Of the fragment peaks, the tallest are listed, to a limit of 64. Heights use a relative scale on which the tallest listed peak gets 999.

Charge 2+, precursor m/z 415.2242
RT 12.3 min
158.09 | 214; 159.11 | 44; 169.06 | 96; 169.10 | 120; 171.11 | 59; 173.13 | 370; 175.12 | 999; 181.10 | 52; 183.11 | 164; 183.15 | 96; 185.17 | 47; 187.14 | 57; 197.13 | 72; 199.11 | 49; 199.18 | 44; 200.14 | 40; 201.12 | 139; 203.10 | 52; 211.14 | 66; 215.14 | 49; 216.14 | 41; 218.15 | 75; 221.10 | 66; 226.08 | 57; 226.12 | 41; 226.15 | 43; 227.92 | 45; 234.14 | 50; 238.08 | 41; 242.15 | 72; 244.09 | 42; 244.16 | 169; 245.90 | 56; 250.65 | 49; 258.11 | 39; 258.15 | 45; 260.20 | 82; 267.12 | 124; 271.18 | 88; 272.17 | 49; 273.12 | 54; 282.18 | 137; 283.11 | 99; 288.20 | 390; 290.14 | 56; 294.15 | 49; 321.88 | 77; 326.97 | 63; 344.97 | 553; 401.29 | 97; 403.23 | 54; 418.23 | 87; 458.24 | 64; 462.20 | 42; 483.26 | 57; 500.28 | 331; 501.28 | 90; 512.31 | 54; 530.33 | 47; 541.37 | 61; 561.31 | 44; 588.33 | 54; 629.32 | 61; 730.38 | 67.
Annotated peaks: y1+ (175.12); a2+ (173.13); y4+ (500.28); y1-NH3+ (158.09); b2-H2O+ (183.11); b2+ (201.12); y6+ (730.38); y5+ (629.32); y4-NH3+ (483.26); y2+ (290.14); y2-NH3+ (273.12); y3+ (403.23); y4++ (250.65)
Peptide call: VTEPLDR (0.99)
Modified residues: none
Molecular formula: C35H60N10O13
Explained intensity: 39%
Protein: Cadherin-1 (CDH1, P12830)
Residues: 216-222
Taxon: Homo sapiens
Neutral mass: 828.434 Da

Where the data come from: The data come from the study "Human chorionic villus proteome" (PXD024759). Derived from Homo sapiens. The sample: material: chorionic villus. Enzymatic digestion was performed using trypsin. Source instrument: Q Exactive.